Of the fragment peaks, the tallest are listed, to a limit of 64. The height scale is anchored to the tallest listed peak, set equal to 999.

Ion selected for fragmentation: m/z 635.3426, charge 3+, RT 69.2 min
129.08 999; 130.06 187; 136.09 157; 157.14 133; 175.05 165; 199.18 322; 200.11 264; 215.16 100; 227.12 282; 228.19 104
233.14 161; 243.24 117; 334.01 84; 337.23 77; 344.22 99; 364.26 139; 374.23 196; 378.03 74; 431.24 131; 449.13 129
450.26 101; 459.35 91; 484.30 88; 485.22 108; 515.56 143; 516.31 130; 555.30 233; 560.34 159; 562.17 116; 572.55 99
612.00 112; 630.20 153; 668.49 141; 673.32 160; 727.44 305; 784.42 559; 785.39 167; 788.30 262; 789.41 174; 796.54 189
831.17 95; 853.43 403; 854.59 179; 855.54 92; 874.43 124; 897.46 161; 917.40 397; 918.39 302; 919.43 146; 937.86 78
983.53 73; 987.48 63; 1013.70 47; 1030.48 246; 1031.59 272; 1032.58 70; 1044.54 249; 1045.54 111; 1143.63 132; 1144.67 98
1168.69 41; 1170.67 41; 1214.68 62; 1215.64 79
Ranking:
- AKLDDFALLEDLEKQR: 99%
Modified residues: none; Chemical formula: C84H138N22O28; Calculated mass: 1903.0051 Da; Share of listed intensity explained: 29%; Bonds covered: 11 of 15; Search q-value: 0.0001; Order not fixed by the main ion series: A1-K2, D4-F6, K14-Q15
Peak assignments: y1 175.05 | y3 431.24 | y4 560.34 | y5 673.32 | y5++ 337.23 | y6 788.30 | y7 917.40 | y7++ 459.35 | y8 1030.48 | y8+++ 344.22 | y9 1143.63 | y9++ 572.55 | y10 1214.68 | y13++ 796.54 | y14++ 853.43 | b8 874.43 | b9 987.48 | b9-H2O++ 485.22 | b3++ or y1-H2O 157.14 | y9 M+1 1144.67

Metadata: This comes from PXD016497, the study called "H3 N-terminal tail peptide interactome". This sample is of Xenopus laevis origin. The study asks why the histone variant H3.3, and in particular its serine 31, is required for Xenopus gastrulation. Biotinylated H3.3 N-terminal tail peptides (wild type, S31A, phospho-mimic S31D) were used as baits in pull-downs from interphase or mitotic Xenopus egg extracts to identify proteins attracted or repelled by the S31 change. Experimental condition: material: egg extract; extract: biotinylated H3.3 N-terminal tail peptide pull-down, streptavidin beads. The digesting enzyme was trypsin. MS instrument: Orbitrap Fusion | fragmentation: HCD. The fragment scans are low resolution (about ±0.5 m/z).